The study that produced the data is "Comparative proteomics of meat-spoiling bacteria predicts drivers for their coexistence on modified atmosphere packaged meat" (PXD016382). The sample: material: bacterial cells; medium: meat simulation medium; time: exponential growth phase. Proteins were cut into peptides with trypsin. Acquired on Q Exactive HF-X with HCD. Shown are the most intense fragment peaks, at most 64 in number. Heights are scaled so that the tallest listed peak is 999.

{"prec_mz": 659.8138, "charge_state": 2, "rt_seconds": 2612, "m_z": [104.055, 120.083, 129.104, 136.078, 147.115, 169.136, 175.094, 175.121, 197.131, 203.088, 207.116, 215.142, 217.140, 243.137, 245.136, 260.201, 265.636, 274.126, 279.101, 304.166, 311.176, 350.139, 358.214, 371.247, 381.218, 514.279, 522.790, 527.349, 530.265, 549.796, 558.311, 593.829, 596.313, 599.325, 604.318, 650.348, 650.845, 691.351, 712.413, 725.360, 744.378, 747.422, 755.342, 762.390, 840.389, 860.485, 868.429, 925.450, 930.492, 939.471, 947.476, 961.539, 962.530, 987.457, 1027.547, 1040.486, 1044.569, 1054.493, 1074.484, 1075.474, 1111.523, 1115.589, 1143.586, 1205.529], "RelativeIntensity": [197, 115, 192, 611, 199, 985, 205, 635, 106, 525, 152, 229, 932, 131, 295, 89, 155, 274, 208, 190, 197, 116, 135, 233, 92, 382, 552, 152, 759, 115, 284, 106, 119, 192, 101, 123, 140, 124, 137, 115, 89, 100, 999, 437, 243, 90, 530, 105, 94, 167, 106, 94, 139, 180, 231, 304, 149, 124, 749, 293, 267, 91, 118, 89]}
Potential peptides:
  LMSFDENTYAK	0.99
Precursor mass error: +16.6 ppm
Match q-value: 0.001
Protein: 3-keto-disaccharide hydrolase domain-containing protein (CNY62_00800, A0A291KJ21)
Species: Brochothrix thermosphacta
Precursor neutral mass: 1317.613 Da
Order taken from the database: N7-T8, Y9-A10
Peak labels:
104.06	Imm-M
120.08	Imm-F
129.10	y(1)-H2O
136.08	Imm-Y
147.12	y(1)
217.14	a(2)
245.14	b(2)
350.14	int. SFD
381.22	y(3)
596.31	y(5)
725.36	y(6)
840.39	y(7)
987.46	y(8)
1074.48	y(9)
1205.53	y(10)